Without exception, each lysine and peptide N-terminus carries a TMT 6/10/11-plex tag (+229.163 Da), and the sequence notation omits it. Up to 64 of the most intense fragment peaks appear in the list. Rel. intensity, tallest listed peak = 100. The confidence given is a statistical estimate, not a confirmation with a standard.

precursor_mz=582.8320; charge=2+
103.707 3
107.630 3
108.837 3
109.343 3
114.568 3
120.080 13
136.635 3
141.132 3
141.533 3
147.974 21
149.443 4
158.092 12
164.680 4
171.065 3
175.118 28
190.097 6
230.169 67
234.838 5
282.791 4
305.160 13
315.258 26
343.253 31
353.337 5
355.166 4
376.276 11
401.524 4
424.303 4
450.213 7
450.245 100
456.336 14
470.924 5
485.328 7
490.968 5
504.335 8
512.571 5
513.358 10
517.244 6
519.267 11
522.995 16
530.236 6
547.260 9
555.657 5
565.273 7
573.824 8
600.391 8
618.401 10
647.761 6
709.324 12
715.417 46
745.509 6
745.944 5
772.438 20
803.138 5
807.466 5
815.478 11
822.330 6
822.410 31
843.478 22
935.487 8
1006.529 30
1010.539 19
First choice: ILGSN[+0.9840]GAFR (prob. 0.99)
Modifications: deamidation on N5
Error: -0.6 ppm
Explained intensity: 63%
Cleavages seen: 8 of 8
Stretches of unproven order: none
Explained peaks:
immonium F: 120.08
y1-NH3: 158.09
y1: 175.12
whole tag: 230.17
y2-NH3: 305.16
a1: 315.26
b1: 343.25
y7^2: 355.17
y4: 450.25
b2: 456.34
b3: 513.36
y5: 565.27
p-H2O^2: 573.82
b4: 600.39
y7: 709.32
b5: 715.42
b6: 772.44
a7: 815.48
y8: 822.41
b7: 843.48

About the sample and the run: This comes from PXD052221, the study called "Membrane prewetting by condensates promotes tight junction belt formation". Origin (species): Canis lupus familiaris. The proteins were cleaved with trypsin. Measurements were performed with Orbitrap Fusion Lumos as the instrument.